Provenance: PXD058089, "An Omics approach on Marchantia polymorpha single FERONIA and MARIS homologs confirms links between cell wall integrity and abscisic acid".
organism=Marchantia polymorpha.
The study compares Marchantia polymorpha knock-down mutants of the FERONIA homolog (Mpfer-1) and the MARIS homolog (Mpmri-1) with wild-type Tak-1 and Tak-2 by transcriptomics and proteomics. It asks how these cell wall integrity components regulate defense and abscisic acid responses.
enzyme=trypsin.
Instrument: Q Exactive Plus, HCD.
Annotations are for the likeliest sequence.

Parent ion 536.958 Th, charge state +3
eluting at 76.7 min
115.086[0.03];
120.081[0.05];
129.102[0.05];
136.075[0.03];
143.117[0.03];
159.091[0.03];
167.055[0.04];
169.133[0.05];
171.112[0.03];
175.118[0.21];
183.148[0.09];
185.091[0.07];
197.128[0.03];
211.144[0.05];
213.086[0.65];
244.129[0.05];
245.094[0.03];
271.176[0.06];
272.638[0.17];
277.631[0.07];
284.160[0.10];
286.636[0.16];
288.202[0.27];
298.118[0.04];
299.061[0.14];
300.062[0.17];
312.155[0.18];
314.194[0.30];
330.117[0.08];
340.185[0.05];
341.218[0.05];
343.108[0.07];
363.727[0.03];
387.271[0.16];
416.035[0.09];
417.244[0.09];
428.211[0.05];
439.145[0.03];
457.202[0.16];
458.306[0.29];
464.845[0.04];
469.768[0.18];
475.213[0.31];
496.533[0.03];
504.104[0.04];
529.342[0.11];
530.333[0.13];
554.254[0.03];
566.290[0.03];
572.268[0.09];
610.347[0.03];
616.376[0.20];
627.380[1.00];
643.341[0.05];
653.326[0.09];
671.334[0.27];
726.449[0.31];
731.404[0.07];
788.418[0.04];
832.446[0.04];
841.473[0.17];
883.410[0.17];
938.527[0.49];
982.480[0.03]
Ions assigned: {"175.118": "y1+", "288.202": "y2+", "417.244": "y3+", "530.333": "y4+", "627.380": "y5+", "314.194": "y5++", "726.449": "y6+", "363.727": "y6++", "841.473": "y7+", "938.527": "y8+", "469.768": "y8++", "244.129": "b2+", "475.213": "b5+", "572.268": "b6+", "286.636": "b6++", "671.334": "b7+", "883.410": "b9+", "982.480": "b10+", "271.176": "y2-NH3+", "457.202": "b5-H2O+", "554.254": "b6-H2O+", "277.631": "b6-H2O++", "653.326": "b7-H2O+", "643.341": "a7+", "169.133": "internal PV-CO", "183.148": "internal PI-CO", "185.091": "internal SP", "197.128": "internal PV", "211.144": "internal PI", "213.086": "internal PD", "284.160": "internal SPV", "312.155": "internal VPD", "340.185": "internal PIE"}
Ranked matches:
  DKSGSPVPDVPIELR, probability 99%
Modifications: none; Formula: C70H117N19O24; Monoisotopic mass: 1607.8519 Da; Explained intensity: 72%; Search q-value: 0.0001; Measured neutral mass: 1607.852 Da